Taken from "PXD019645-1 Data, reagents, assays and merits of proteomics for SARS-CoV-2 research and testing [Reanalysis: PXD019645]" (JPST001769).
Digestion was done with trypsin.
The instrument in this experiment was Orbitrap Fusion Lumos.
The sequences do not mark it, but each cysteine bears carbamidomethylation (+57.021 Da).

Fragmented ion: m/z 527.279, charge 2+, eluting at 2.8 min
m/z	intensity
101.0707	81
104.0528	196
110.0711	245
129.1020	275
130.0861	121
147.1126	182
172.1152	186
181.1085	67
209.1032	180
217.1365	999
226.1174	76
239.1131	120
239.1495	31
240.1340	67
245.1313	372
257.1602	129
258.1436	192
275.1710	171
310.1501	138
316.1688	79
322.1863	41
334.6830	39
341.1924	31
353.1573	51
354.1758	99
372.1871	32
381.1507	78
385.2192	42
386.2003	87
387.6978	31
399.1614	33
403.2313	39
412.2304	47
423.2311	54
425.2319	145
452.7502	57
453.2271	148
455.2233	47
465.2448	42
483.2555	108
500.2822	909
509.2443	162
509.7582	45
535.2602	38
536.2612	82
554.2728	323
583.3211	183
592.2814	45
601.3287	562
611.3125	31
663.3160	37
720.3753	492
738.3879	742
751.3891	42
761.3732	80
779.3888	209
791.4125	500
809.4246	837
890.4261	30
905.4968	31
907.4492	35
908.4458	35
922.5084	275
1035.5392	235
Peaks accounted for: 147.1126 is y1, 275.1710 is y2, 403.2313 is y3, 500.2822 is y4, 601.3287 is y5, 738.3879 is y6, 809.4246 is y7, 922.5084 is y8, 245.1313 is b2, 316.1688 is b3, 453.2271 is b4, 554.2728 is b5, 779.3888 is b7, 907.4492 is b8, 129.1020 is y1-H2O, 130.0861 is y1-NH3, 257.1602 is y2-H2O, 258.1436 is y2-NH3, 385.2192 is y3-H2O, 386.2003 is y3-NH3, 483.2555 is y4-NH3, 583.3211 is y5-H2O, 720.3753 is y6-H2O, 791.4125 is y7-H2O, 452.7502 is y8-H2O^2+, 536.2612 is b5-H2O, 761.3732 is b7-H2O, 890.4261 is b8-NH3, 217.1365 is a2, 425.2319 is a4, 751.3891 is a7, 181.1085 is int AH-CO, 209.1032 is int AH, 226.1174 is int PQ, 239.1131 is int HT, 310.1501 is int AHT, 322.1863 is int LAH, 354.1758 is int PQQ, 423.2311 is int LAHT, 455.2233 is int TPQQ, 101.0707 is Imm-Q, 104.0528 is Imm-M, 110.0711 is Imm-H, 908.4458 is b8 isotope
First choice: MLAHTPQQK
Posterior probability: 99%
PTMs: none; Bonds covered: 8 of 8; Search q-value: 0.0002; Stretches of unproven order: none